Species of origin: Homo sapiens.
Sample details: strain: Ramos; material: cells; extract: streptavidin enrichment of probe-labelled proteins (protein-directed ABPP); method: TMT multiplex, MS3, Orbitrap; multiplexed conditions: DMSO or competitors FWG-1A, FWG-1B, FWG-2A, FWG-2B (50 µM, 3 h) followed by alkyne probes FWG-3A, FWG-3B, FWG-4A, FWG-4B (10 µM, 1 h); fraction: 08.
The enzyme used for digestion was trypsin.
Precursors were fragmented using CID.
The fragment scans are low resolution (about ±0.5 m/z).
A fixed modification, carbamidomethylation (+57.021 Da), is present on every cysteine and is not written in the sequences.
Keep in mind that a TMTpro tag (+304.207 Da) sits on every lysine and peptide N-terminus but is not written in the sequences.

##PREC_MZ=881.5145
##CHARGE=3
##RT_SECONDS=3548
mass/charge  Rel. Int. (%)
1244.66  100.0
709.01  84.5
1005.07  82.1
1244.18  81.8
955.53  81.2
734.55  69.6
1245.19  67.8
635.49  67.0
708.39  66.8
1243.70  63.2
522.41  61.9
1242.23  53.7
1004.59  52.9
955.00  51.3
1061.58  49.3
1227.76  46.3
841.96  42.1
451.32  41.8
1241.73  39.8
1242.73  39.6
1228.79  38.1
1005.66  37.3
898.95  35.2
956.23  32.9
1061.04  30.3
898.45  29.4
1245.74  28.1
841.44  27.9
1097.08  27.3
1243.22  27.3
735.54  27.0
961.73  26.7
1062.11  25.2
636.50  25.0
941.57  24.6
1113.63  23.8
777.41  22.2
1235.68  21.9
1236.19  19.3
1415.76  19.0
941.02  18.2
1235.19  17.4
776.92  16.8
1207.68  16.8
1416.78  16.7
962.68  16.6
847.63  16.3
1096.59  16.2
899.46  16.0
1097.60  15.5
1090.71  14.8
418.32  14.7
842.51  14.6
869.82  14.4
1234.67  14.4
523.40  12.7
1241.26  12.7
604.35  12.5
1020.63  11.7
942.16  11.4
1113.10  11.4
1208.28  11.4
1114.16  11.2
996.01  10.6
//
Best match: LGETYKDHENIVIAK 99%
Modified residues: only the fixed ones
Elemental formula: C101[13C]21H199N23[15N]6O34
Theoretical neutral mass: 2641.5261 Da
Precursor error: -1.7 ppm
Explained intensity: 41%
Cleavages seen: 10 of 14
Source protein: Protein disulfide-isomerase (P4HB, P07237)
Location: 410-424
Precursor neutral mass: 2641.522 Da
Order not shown by the fragments: G2-E3, T4-D7
Assigned peaks:
y1+	451.32
y2+	522.41
y3+	635.49
y4+	734.55
y5+	847.63
y6+	961.73
y7+	1090.71
y8+	1227.76
y14++	1113.10
b1+	418.32
b3+	604.35
b7+	1415.76
b7++	708.39
b8++	777.41
b9++	841.44
b10++	898.95
b11++	955.00
b12++	1004.59
b13++	1061.58
b14++	1097.08
y2+ isotope	523.40
y3+ isotope	636.50
y4+ isotope	735.54
y6+ isotope	962.68
y8+ isotope	1228.79
b7+ isotope	1416.78